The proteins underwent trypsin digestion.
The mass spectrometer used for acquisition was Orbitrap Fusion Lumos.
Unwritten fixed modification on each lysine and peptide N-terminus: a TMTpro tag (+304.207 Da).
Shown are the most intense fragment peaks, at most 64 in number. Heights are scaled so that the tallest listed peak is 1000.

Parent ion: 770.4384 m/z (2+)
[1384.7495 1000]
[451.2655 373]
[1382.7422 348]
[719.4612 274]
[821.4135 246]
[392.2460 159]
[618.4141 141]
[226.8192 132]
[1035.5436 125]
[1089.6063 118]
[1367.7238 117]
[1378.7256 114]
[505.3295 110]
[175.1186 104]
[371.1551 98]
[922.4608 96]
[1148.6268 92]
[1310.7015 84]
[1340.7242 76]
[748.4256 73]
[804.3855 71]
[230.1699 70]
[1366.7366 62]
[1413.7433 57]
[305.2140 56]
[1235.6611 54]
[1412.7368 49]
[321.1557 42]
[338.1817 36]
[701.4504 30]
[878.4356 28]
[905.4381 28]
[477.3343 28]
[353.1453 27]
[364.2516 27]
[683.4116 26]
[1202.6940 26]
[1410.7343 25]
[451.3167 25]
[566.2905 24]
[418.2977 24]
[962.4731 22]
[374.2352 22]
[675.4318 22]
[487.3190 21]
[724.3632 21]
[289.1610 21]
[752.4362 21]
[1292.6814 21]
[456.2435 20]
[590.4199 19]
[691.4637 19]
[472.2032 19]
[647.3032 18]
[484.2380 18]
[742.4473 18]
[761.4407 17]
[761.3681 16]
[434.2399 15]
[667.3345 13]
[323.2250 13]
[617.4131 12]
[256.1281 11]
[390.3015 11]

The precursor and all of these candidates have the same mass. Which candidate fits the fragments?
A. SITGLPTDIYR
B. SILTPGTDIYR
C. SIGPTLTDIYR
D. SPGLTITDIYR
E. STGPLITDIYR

B
Matched ions (b and y): 11 for A, 16 for B, 11 for C, 9 for D and 9 for E.

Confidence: 0.99
Annotation: {"y1": 175.1186, "y2": 338.1817, "y3": 451.2655, "y4": 566.2905, "y5": 667.3345, "y6": 724.3632, "y7": 821.4135, "y8": 922.4608, "y9": 1035.5436, "y10": 1148.6268, "b1": 392.2460, "b2": 505.3295, "b3": 618.4141, "b4": 719.4612, "b8": 1089.6063, "b9": 1202.6940, "y2-NH3": 321.1557, "y3-NH3": 434.2399, "y7-NH3": 804.3855, "y8-NH3": 905.4381, "b2-H2O": 487.3190, "b4-H2O": 701.4504, "a1": 364.2516, "a2": 477.3343, "a3": 590.4199, "a4": 691.4637, "TPG internal": 256.1281, "PGTD internal": 371.1551, "PGTDI internal": 484.2380, "PGTDIY internal": 647.3032, "cleaved tag": 305.2140}